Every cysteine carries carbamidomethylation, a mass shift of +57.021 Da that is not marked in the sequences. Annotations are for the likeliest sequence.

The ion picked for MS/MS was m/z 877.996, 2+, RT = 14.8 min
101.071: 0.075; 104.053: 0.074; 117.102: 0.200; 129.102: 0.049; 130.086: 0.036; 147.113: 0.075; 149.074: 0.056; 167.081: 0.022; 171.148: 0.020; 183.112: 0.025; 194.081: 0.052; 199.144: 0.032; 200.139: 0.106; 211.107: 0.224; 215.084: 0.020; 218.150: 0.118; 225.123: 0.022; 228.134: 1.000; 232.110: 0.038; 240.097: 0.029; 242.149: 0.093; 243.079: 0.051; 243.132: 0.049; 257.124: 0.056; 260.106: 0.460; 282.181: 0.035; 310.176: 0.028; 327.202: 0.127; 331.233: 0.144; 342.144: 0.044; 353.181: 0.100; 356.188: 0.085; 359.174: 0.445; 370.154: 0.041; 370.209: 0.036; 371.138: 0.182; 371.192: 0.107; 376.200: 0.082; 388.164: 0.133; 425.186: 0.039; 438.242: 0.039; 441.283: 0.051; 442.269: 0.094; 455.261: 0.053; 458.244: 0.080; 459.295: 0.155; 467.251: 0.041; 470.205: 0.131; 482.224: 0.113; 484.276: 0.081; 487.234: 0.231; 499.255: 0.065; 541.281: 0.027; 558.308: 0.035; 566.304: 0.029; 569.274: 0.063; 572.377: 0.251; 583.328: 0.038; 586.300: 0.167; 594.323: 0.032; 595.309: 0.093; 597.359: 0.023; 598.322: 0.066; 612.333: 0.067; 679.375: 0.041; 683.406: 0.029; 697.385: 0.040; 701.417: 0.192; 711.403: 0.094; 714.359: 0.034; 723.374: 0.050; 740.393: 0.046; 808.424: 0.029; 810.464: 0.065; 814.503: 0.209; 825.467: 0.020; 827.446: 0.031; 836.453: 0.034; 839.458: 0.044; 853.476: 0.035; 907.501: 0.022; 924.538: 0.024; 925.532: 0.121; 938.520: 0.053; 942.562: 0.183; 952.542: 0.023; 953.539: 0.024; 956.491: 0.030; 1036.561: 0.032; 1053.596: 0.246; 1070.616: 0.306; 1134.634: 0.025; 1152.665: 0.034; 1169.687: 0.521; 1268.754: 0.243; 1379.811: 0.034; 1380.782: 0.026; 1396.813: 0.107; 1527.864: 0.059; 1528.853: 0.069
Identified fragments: 147.113: y1 +K, 218.150: y2 +A, 331.233: y3 +L, 459.295: y4 +Q, 572.377: y5 +L, 701.417: y6 +E, 814.503: y7 +L, 942.562: y8 +Q, 1070.616: y9 +Q, 1169.687: y10 +V, 1268.754: y11 +V, 1396.813: y12 +Q, 1527.864: y13 +M, 228.134: b2 +VQ, 359.174: b3 +M, 487.234: b4 +Q, 586.300: b5 +V, 129.102: y1-H2O, 130.086: y1-NH3, 441.283: y4-H2O, 442.269: y4-NH3, 683.406: y6-H2O, 925.532: y8-NH3, 1053.596: y9-NH3, 1152.665: y10-NH3, 211.107: b2-NH3, 342.144: b3-NH3, 470.205: b4-NH3, 569.274: b5-NH3, 1036.561: b9-H2O, 200.139: a2, 558.308: a5, 171.148: int(VV-CO), 199.144: int(VV), 225.123: int(LE-H2O), 232.110: int(QM-CO), 242.149: int(QL), 243.132: int(LE), 257.124: int(QQ), 260.106: int(QM), 327.202: int(QVV), 353.181: int(QLE-H2O), 370.209: int(QQL), 371.192: int(QLE), 388.164: int(QMQ), 455.261: int(QVVQ), 458.244: int(MQVV), 484.276: int(QLEL), 101.071: imm. Q, 104.053: imm. M
Best hit: VQMQVVQQLELQLAK (0.80); or VQMQVVQQLEIQLAK (0.20)

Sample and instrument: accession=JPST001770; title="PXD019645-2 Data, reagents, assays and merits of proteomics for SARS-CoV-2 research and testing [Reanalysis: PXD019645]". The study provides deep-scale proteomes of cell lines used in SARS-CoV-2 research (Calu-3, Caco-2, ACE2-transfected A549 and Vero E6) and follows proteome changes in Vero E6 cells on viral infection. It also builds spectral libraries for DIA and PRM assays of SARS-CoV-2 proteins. Proteolysis was carried out with trypsin. Mass spectrometer: Orbitrap Fusion Lumos.